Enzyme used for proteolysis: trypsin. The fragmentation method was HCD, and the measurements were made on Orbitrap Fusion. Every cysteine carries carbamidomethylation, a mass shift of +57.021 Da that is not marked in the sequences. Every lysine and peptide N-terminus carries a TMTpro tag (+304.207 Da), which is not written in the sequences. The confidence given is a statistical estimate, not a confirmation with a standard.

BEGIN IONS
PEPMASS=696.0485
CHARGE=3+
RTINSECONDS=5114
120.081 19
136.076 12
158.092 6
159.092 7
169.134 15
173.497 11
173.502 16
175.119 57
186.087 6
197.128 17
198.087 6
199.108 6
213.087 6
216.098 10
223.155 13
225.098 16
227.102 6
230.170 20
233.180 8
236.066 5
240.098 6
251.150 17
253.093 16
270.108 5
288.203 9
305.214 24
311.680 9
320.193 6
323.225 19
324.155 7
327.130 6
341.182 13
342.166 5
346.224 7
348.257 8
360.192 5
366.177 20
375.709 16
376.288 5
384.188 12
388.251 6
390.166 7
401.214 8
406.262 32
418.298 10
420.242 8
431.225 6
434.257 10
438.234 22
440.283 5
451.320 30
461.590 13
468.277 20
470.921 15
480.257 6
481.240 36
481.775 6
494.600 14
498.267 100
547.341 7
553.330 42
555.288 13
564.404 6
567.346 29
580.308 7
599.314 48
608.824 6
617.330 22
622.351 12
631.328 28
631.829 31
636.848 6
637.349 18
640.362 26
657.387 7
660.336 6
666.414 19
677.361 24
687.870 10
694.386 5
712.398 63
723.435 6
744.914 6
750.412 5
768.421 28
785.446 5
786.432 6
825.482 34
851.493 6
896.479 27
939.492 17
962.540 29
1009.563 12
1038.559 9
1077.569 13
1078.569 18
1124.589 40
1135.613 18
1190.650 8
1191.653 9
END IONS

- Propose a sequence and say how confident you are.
  TFSQQLDHLLTPPER
Match probability: 0.99
Other candidates: none found

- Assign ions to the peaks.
  498.267: y4+
712.398: y6+
175.119: y1+
599.314: y5+
553.330: b2+
1124.589: b7+
481.240: y4-NH3+
825.482: y7+
406.262: b1+
631.829: b8++ iso1
962.540: y8+
631.328: b8++
768.421: b4+
896.479: b5+
640.362: b3+
305.214: intact tag
366.177: internal LDH
120.081: Imm-F
251.150: internal HL
225.098: internal DH-CO
253.093: internal DH
1077.569: y9+
223.155: internal HL-CO
622.351: b3-H2O+
384.188: y3-NH3+
1009.563: b6+
687.870: b9++
216.098: internal SQ
1191.653: y10+ iso1
401.214: y3+
1190.650: y10+
324.155: internal PPE
227.102: internal PE
480.257: y4-H2O+
481.775: y8++
198.087: internal SQ-H2O
158.092: y1-NH3+
199.108: internal TP
694.386: y6-H2O+
750.412: b4-H2O+

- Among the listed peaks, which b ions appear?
  b1, b2, b3, b4, b5, b6, b7, b8 and b9.